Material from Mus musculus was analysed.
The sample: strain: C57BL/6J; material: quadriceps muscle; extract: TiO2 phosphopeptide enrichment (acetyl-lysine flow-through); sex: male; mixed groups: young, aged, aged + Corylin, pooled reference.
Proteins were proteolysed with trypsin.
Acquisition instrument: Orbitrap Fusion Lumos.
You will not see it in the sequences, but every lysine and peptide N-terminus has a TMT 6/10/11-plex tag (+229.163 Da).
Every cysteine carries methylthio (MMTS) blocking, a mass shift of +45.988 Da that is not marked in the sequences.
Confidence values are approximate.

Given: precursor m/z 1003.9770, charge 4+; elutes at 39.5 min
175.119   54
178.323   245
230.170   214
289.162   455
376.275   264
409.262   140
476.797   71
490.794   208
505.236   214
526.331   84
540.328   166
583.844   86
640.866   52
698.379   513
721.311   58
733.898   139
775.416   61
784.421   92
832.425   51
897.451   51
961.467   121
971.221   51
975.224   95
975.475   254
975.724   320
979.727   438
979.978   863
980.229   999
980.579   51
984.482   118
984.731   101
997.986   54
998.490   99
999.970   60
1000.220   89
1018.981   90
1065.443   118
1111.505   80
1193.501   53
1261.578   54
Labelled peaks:
175.119 y1
289.162 y3
505.236 y5
721.311 y7
409.262 b3(2+)
980.579 b4
490.794 b4(2+)
540.328 b5(2+)
583.844 b6(2+)
640.866 b7(2+)
698.379 b8(2+)
733.898 b9(2+)
784.421 b10(2+)
1111.505 b15(2+)
775.416 b10-H2O(2+)
997.986 b14-H3PO4(2+)
230.170 whole tag
998.490 b14-H3PO4(2+) 13C
Putative peptide: TKEYVSNDATQS[+79.9663]DDEEKLQSQQTDTDGGR (low); TKEYVSNDATQSDDEEKLQS[+79.9663]QQTDTDGGR (very low); TKEYVSNDAT[+79.9663]QSDDEEKLQSQQTDTDGGR (very low)
Same sequence; the site is what is uncertain.
Protein: WD repeat-containing protein 44 (Wdr44, Q6NVE8)
Location: 394-422
Observed mass: 4011.879 Da